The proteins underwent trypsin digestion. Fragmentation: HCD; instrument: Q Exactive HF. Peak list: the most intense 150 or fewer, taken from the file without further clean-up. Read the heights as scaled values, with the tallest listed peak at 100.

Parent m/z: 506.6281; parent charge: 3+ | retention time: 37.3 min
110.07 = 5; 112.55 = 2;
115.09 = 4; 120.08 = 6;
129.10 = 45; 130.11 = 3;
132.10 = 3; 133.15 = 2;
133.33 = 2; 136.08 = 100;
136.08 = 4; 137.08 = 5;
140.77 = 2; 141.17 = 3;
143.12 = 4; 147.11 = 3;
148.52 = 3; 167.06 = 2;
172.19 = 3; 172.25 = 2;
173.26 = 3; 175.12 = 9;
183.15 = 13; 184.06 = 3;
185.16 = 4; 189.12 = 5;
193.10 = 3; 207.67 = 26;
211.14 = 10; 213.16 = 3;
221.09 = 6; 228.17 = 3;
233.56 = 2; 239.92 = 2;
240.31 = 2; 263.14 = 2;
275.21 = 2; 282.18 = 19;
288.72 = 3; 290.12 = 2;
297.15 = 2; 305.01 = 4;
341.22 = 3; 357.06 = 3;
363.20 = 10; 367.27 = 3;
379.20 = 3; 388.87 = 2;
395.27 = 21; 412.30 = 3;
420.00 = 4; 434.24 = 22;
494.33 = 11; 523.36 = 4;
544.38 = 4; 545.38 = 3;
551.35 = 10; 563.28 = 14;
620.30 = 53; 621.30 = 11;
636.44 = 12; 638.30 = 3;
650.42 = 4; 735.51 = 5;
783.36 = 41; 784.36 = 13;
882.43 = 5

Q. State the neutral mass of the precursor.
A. 1516.862 Da, i.e. (m/z − 1.00728) × 3.

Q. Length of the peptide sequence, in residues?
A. It has 14 residues.

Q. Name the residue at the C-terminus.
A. That is arginine (R).

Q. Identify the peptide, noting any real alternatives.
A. LKPLALVYGEATSR
Confidence: 99%
Could also be: none

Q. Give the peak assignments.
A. 136.08 is imm(Y) | 137.08 is imm(Y) M+1 | 175.12 is y1 | 183.15 is internal PL-CO | 185.16 is internal LV-CO | 193.10 is internal YG-CO | 211.14 is internal PL | 213.16 is internal LV | 221.09 is internal YG | 263.14 is internal VY | 282.18 is internal PLA | 363.20 is y3 | 395.27 is internal PLAL | 434.24 is y4 | 494.33 is internal PLALV | 523.36 is b5 | 563.28 is y5 | 620.30 is y6 | 621.30 is y6 M+1 | 636.44 is b6 | 735.51 is b7 | 783.36 is y7 | 784.36 is y7 M+1 | 882.43 is y8

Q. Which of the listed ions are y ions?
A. y1, y3, y4, y5, y6, y7 and y8.

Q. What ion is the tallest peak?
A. m/z 136.08 = imm(Y); the immonium ion of tyrosine.

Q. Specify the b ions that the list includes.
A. b5, b6 and b7.